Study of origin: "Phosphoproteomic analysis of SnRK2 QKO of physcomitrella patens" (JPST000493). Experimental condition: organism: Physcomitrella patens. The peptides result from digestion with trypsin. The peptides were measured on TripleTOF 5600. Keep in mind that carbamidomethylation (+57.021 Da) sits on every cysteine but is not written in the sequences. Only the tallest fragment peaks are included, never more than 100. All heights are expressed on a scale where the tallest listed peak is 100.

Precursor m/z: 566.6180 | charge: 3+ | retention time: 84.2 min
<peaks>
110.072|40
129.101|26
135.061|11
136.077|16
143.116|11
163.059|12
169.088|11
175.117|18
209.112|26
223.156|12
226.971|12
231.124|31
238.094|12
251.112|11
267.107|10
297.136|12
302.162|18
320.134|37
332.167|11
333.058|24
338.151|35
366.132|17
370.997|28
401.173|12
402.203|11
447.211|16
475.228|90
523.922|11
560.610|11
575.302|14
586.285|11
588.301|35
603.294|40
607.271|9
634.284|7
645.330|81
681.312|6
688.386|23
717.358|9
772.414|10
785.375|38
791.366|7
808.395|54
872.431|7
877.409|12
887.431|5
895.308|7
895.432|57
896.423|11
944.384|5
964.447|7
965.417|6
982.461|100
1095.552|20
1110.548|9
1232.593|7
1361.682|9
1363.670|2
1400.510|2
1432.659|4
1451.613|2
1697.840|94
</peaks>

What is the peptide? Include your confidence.
1) KHAEHISSYGLGNER [firm]

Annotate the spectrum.
imm(H) at 110.072 | imm(Y) at 136.077 | y1 at 175.117 | EH internal at 267.107 | y3-17 at 401.173 | y4 at 475.228 | y14^3 at 523.922 | precursor-18^3 at 560.610 | a5 at 575.302 | y5 at 588.301 | b5 at 603.294 | y6 at 645.330 | y12^2 at 681.312 | y14^2 at 785.375 | y7-17 at 791.366 | y7 at 808.395 | b8-18 at 872.431 | y8-18 at 877.409 | y8 at 895.432 | y9-18 at 964.447 | y9-17 at 965.417 | y9 at 982.461 | y10 at 1095.552 | b10 at 1110.548 | y11 at 1232.593 | y13 at 1432.659 | precursor at 1697.840